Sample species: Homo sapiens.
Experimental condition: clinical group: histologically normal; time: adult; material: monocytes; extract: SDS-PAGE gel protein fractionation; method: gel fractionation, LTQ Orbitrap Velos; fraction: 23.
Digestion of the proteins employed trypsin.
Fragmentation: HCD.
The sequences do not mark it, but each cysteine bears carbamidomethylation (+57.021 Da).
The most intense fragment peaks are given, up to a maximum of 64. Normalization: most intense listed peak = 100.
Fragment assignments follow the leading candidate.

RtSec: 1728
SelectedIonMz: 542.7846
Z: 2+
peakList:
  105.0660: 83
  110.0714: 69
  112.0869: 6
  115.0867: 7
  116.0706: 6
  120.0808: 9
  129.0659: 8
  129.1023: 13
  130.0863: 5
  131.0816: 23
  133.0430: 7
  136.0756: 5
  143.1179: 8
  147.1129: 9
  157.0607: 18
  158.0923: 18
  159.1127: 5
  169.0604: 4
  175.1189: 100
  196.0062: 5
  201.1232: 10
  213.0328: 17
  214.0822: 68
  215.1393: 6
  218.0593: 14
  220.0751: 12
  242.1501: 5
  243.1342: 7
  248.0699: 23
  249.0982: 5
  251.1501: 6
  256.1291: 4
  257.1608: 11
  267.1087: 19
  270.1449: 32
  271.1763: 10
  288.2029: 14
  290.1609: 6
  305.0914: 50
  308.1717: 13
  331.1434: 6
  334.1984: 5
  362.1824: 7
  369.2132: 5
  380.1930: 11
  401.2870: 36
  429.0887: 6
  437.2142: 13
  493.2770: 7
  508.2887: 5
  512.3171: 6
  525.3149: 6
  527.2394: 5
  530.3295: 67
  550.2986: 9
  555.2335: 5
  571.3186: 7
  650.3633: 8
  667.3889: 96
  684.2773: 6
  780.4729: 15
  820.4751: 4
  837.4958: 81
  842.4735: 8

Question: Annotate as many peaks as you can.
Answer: 175.1189 (y1 +R), 288.2029 (y2 +L), 401.2870 (y3 +L), 530.3295 (y4 +Q[Deamidated]), 667.3889 (y5 +H), 334.1984 (y5 2+), 780.4729 (y6 +L), 837.4958 (y7 +G), 248.0699 (b2 +SC), 305.0914 (b3 +G), 555.2335 (b5 +LH), 684.2773 (b6 +Q[Deamidated]), 158.0923 (y1-NH3), 271.1763 (y2-NH3), 512.3171 (y4-H2O), 650.3633 (y5-NH3), 820.4751 (y7-NH3), 220.0751 (a2), 527.2394 (a5), 215.1393 (int(Q[Deamidated]L-CO)), 218.0593 (int(CG)), 243.1342 (int(Q[Deamidated]L)), 251.1501 (int(LH)), 267.1087 (int(HQ[Deamidated])), 308.1717 (int(GLH)), 331.1434 (int(CGL)), 380.1930 (int(LHQ[Deamidated])), 437.2142 (int(GLHQ[Deamidated])), 493.2770 (int(LHQ[Deamidated]L)), 110.0714 (immonium H), 112.0869 (immonium R-NH3), 133.0430 (immonium C(cam))

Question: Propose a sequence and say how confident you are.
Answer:
  SCGLHQ[Deamidated]LLR | high, 99%